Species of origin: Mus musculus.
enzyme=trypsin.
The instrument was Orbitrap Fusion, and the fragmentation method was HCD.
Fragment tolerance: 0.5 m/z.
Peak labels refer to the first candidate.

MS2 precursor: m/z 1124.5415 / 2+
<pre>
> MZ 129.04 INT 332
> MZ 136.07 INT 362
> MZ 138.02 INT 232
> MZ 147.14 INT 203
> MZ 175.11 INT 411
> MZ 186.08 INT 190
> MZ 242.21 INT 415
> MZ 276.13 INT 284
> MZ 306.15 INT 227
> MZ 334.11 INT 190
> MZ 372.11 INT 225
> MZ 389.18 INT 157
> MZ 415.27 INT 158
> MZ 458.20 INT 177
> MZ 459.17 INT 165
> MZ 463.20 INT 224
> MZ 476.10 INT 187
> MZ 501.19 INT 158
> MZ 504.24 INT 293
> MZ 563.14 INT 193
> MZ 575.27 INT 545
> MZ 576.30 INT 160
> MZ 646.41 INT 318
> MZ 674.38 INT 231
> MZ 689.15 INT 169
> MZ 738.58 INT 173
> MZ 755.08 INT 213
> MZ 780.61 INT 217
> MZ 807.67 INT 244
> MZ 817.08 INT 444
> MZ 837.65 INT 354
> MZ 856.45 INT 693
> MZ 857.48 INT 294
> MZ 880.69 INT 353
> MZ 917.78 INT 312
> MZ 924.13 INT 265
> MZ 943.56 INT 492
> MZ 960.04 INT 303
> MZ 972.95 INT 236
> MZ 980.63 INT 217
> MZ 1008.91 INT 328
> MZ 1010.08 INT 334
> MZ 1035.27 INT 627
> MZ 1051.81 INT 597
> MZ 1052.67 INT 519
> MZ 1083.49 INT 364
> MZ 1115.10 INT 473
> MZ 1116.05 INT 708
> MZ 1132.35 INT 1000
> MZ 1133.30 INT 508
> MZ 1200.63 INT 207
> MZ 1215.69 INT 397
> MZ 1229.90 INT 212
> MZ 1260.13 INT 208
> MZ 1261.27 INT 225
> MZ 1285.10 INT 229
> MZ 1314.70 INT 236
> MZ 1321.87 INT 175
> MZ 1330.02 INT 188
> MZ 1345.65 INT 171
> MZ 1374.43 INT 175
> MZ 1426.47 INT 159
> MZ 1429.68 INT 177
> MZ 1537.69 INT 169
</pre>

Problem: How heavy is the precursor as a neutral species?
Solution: First m/z − 1.00728, then × 2: 2247.068 Da.

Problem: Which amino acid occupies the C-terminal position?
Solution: R (arginine).

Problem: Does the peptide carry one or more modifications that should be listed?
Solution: Yes. Modification entry: oxidation on M3.

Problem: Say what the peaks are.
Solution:
175.11,y1
276.13,y2
504.24,y4
575.27,y5
646.41,y6
856.45,y8
943.56,y9
1314.70,y12
1429.68,y13
242.21,b2
389.18,b3
476.10,b4
372.11,b3-17
458.20,b4-18
674.38,b6-17
857.48,y8 isotope

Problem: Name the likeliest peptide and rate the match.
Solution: QLM[Oxidation]SQSQDEELSPLAAVETR, probability 99%